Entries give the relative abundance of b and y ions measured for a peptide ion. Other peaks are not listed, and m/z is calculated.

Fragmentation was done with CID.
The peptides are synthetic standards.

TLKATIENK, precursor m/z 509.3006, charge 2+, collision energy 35
215.139 80 b2
258.163 10 b5^2
261.156 270 y2
343.234 40 b3
390.198 50 y3
402.235 999 y7^2
414.271 160 b4
436.248 20 b8^2
458.777 80 y8^2
503.282 90 y4
515.319 20 b5
604.330 290 y5
628.403 70 b6
675.367 769 y6
757.445 240 b7
803.462 549 y7
871.488 80 b8

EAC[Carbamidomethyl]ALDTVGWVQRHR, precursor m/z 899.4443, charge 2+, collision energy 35
312.178 80 y2
361.118 20 b3
432.155 20 b4
468.279 20 y3
469.757 30 y7^2
519.291 30 y8^2
545.239 20 b5
569.815 999 y9^2
596.338 30 y4
627.329 60 y10^2
660.266 40 b6
683.871 30 y11^2
695.406 40 y5
719.389 70 y12^2
743.859 70 b13^2
761.313 20 b7
799.404 90 y13^2
812.388 50 b14^2
834.923 539 y14^2
860.382 70 b8
881.485 629 y6
917.403 10 b9
938.507 60 y7
1037.575 20 y8
1103.483 20 b10
1138.623 100 y9
1202.551 10 b11
1253.650 20 y10
1486.711 70 b13
1623.770 250 b14

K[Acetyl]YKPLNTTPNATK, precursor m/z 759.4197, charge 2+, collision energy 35
248.160 20 y2
319.198 10 y3
334.176 120 b2
433.241 10 y4
444.253 20 b7^2
462.271 60 b3
494.777 10 b8^2
528.788 10 y10^2
530.293 230 y5
543.303 20 b9^2
559.324 300 b4
592.835 260 y11^2
631.341 60 y6
635.843 30 b11^2
672.408 40 b5
674.367 30 y12^2
686.367 20 b12^2
732.389 60 y7
786.451 20 b6
846.432 60 y8
887.499 30 b7
959.516 20 y9
988.546 210 b8
1056.568 999 y10
1184.663 110 y11
1199.642 30 b10
1270.679 60 b11
1347.727 10 y12
1371.727 30 b12

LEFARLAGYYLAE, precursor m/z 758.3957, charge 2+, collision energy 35
219.098 50 y2
243.134 20 b2
332.182 80 y3
390.202 90 b3
461.239 10 b4
495.245 460 y4
511.277 40 b9^2
528.280 30 y9^2
563.798 40 y10^2
592.809 480 b10^2
617.341 70 b5
637.332 60 y11^2
649.351 629 b11^2
658.308 100 y5
684.869 450 b12^2
701.854 20 y12^2
715.330 250 y6
730.425 330 b6
786.367 60 y7
801.462 559 b7
858.483 150 b8
899.451 50 y8
1021.547 999 b9
1055.552 60 y9
1126.589 40 y10
1184.610 350 b10
1273.658 40 y11
1297.694 310 b11
1368.731 30 b12

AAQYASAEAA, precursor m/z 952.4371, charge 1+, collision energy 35
505.241 50 b5
592.273 40 b6
663.310 100 b7
682.304 30 y7
792.352 529 b8
810.363 20 y8
863.389 999 b9

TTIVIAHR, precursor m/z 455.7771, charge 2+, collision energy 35
175.119 150 y1
203.103 150 b2
248.653 20 y4^2
298.187 470 y5^2
312.178 170 y2
316.187 190 b3
354.729 719 y6^2
383.215 539 y3
405.253 140 y7^2
415.255 250 b4
496.299 989 y4
528.339 60 b5
595.367 999 y5
599.376 20 b6
708.452 529 y6
736.435 70 b7

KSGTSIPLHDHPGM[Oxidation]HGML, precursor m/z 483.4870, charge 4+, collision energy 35
263.142 10 y2
336.190 30 b7^2
374.203 10 b4
379.670 430 y7^2
383.164 40 y10^3
391.872 40 b11^3
392.732 20 b8^2
424.223 20 b12^3
443.230 110 b13^3
448.199 170 y8^2
453.210 929 y12^3
457.223 20 y4
461.235 200 b5
490.904 10 y13^3
505.713 20 y9^2
518.775 30 b10^2
519.915 30 y14^3
537.928 70 b15^3
553.597 20 y15^3
556.935 519 b16^3
572.605 110 y16^3
574.320 460 b6
587.304 190 b11^2
600.615 370 b17^3
601.615 629 y17^3
630.784 90 y11^2
635.831 20 b12^2
661.280 30 y6
671.372 20 b7
679.311 999 y12^2
735.853 10 y13^2
737.859 10 b14^2
758.332 40 y7
779.369 40 y14^2
784.456 10 b8
895.391 10 y8

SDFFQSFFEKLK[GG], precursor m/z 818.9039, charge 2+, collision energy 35
261.156 270 y1
350.135 200 b3
374.240 290 y2
497.203 120 b4
502.335 420 y3
570.806 30 y8^2
625.262 130 b5
631.377 360 y4
632.288 70 b10^2
644.340 90 y9^2
712.294 110 b6
717.874 340 y10^2
775.388 10 y11^2
778.446 789 y5
859.362 100 b7
925.514 519 y6
1006.430 100 b8
1012.546 999 y7
1135.473 180 b9
1140.605 270 y8
1263.568 100 b10
1287.673 90 y9
1376.652 589 b11